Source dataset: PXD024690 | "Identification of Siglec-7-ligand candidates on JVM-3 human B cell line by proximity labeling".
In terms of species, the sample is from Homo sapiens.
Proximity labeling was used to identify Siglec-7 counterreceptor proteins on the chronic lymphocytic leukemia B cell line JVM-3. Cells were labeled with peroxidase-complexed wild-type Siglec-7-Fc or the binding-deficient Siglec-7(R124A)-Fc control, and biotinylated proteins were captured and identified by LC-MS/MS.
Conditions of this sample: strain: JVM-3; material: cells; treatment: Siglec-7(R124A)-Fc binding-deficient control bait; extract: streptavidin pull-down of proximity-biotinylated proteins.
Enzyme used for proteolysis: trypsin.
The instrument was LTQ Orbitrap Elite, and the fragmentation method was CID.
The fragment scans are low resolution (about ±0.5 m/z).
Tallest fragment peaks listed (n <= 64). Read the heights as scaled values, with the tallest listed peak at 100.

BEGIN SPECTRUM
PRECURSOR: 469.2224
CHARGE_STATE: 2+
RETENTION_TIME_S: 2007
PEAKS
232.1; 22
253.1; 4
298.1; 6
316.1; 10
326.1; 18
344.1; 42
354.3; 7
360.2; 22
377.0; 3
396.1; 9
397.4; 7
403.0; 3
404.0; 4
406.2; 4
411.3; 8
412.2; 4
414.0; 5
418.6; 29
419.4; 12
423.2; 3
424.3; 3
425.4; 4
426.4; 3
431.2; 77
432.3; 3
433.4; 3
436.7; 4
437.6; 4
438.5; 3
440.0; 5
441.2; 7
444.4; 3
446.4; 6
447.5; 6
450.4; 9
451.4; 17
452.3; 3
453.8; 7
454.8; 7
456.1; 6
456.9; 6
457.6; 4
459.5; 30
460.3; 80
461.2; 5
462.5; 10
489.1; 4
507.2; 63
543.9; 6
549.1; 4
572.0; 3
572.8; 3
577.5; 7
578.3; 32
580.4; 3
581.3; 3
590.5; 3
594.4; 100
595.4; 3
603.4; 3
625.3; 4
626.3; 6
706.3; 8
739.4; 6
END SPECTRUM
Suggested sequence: [+27.9949]-DSLYAQGR
Match confidence: moderate, 80%
Could also be: DS[+27.9949]LYAQGR [very weak, 10%]
The doubt is over which residue is modified.
Organism: Homo sapiens
Interpreted peaks (first sequence): {"y2": 232.1, "y3": 360.2, "y4": 431.2, "y5": 594.4, "b3": 344.1, "b4": 507.2, "b5": 578.3, "b6": 706.3, "b3-H2O": 326.1, "a3": 316.1, "precursor-H2O^2": 460.3, "y4 M+1": 432.3, "y5 M+1": 595.4}